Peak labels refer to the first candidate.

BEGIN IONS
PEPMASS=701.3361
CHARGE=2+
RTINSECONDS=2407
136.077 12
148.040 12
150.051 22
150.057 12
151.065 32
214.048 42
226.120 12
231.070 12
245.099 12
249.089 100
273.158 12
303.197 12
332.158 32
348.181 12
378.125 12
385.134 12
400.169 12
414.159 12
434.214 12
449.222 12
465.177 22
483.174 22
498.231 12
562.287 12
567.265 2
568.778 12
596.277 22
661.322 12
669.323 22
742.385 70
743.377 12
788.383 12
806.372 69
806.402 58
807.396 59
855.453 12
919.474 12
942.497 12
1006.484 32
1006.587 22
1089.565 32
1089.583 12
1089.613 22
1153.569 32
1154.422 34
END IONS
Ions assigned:
- y(3) +GVK, 303.197
- y(5) +QM, 562.287
- y(7) +PM[+15.9949], 806.402
- y(8) +L, 919.474
- y(9) +S, 1006.484
- y(10) +F, 1153.569
- b(2) +TM[+15.9949], 249.089
- b(4) +FS, 483.174
- b(5) +L, 596.277
- y(7)-CH4SO, 742.385
- y(9)-CH4SO, 942.497
- y(10)-CH4SO, 1089.565
- y(10)-NH3++, 568.778
- b(2)-H2O, 231.070
- b(3)-CH4SO, 332.158
- b(4)-H2O, 465.177
- prec-CH4SO++, 669.323
- y(7)-CH4SO isotope, 743.377
- y(7) isotope, 807.396
Possible identities:
* TM[+15.9949]FSLPM[+15.9949]QMGVK, 65%
* TM[+15.9949]FSLPMQM[+15.9949]GVK, 30%
Localization is not certain.
Observed mass: 1400.658 Da

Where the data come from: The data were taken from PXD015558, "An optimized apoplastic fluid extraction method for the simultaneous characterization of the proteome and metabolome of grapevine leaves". Origin (species): Vitis vinifera. Recorded for this sample: material: leaf apoplastic fluid; extract: apoplastic proteins, methanol/ammonium acetate precipitated, in-gel trypsin digest. Cleaved with trypsin. The instrument in this experiment was TripleTOF 6600.